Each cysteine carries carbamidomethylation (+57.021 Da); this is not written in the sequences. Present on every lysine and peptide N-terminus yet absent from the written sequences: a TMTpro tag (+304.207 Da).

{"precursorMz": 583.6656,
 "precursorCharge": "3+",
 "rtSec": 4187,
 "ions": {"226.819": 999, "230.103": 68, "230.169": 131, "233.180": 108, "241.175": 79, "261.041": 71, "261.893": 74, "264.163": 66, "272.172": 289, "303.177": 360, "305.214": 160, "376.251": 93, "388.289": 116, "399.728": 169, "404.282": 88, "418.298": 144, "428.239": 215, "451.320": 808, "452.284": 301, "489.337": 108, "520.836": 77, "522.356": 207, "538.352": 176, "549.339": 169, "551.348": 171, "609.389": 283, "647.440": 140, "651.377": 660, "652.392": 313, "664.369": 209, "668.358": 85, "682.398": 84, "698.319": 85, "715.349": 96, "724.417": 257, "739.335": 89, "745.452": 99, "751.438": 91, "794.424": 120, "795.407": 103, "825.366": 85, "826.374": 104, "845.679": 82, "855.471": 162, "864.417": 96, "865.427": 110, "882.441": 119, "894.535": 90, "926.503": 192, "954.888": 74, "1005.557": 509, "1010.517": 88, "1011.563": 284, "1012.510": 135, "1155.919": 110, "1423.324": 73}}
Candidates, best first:
- FAQFGAVDSAK, probability 0.99
Mods: only the fixed ones | Formula: C68[13C]14H127N15[15N]4O22 | Share of listed intensity explained: 29% | Cleavages seen: 8 of 10 | Protein: RNA-binding protein (rbp, Q6MQW4) | Location: 23-33 | Peptide ends: one end was not made by the enzyme
Identified fragments: y1 451.32; b3 651.38; b1 452.28; y3 609.39; y4 724.42; y2 522.36; b6 926.50; b5 855.47; whole tag 305.21

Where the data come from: Proteins were proteolysed with trypsin. The experiment used Orbitrap Fusion Lumos as its mass spectrometer.